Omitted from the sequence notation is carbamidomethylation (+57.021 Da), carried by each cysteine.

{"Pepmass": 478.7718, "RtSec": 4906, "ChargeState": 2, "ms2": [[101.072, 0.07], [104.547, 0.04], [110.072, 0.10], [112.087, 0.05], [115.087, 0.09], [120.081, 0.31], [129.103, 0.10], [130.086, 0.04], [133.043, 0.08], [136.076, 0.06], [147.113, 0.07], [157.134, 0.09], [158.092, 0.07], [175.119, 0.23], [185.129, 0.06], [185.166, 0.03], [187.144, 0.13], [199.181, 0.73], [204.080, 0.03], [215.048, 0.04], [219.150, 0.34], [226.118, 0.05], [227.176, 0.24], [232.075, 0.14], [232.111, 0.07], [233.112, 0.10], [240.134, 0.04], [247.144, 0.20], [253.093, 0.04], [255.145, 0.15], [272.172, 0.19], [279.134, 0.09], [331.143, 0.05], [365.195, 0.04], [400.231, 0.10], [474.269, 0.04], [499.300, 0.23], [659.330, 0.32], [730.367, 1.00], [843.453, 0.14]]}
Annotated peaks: [(175.119, "y1"), (272.172, "y2"), (400.231, "y3"), (499.300, "y4"), (659.330, "y5"), (730.367, "y6"), (843.453, "y7"), (227.176, "b2"), (158.092, "y1-NH3"), (255.145, "y2-NH3"), (199.181, "a2"), (157.134, "int LA-CO"), (185.129, "int LA"), (204.080, "int AC-CO"), (226.118, "int QP"), (232.075, "int AC"), (331.143, "int ACV"), (101.072, "immonium Q"), (112.087, "immonium R-NH3"), (133.043, "immonium C(cam)")]
Ranked matches:
* LLACVQPR - very strong
Modified residues: only the fixed ones; Precursor error: +1.8 ppm; Share of listed intensity explained: 67%; Backbone bonds with an ion: 7 of 7; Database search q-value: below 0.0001; Source protein: Pantothenate synthetase (panC, Q7WF42); Protein's organism: Bordetella bronchiseptica; Neutral mass: 955.529 Da; Residues the ladder does not order: none

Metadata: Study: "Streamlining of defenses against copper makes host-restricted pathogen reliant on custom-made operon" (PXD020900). The specimen is from Bordetella bronchiseptica. Recorded for this sample: material: cells; medium: Stainer-Scholte medium. The proteins underwent trypsin digestion. The peptides were measured on Q Exactive.